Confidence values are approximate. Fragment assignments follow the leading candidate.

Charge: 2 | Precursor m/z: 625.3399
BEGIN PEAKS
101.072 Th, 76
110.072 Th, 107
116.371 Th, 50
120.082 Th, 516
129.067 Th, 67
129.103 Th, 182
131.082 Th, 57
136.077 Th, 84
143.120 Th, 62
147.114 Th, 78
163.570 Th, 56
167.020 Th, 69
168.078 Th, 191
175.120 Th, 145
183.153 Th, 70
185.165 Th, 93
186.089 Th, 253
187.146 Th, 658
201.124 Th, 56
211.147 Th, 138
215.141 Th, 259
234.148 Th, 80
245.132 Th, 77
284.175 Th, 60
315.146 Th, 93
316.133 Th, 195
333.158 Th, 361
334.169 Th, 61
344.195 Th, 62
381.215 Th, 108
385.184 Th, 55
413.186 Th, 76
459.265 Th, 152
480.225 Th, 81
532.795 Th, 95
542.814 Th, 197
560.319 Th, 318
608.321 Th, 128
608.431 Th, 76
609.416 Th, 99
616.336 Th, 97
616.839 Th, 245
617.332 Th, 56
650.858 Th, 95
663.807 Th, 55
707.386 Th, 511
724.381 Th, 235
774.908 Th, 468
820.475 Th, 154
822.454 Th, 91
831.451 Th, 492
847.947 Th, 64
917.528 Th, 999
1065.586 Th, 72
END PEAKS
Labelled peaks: y1 (175.120), y6 (560.319), y7 (707.386), y8 (820.475), y9 (917.528), y9++ (459.265), y10++ (532.795), b2 (186.089), b3 (333.158), b2-H2O (168.078), b3-H2O (315.146), b3-NH3 (316.133), b4-NH3 (413.186), a1 (101.072), prec-H2O++ (616.336), prec-NH3++ (616.839), TV internal (201.124), PL internal (211.147), FP internal (245.132), imm(F) (120.082)
Candidate: QGFPLFGGTVAR
Match confidence: firm, 99%
Molecular formula: C58H88N16O15
Theoretical neutral mass: 1248.6615 Da
Precursor error: +3.0 ppm
Matched intensity: 51%
Bond coverage: 6 of 11
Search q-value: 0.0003
Protein: MCE family protein (C3Y92_00100, A0A4P6HKZ5)
Position in protein: 91-102
Observed mass: 1248.665 Da
Order not shown by the fragments: Q1-G2, G7-A11

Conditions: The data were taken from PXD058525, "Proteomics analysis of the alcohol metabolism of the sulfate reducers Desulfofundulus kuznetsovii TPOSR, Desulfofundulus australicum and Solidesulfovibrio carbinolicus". Sample conditions: material: cells; genotype: wild type; treatment: electron donor: methanol; dose: 20 mM; medium: sulfate basal medium with cobalt and vitamin B12; time: mid-exponential phase. The proteins had been digested by trypsin. Mass spectrometer Orbitrap Exploris 480, fragmentation HCD.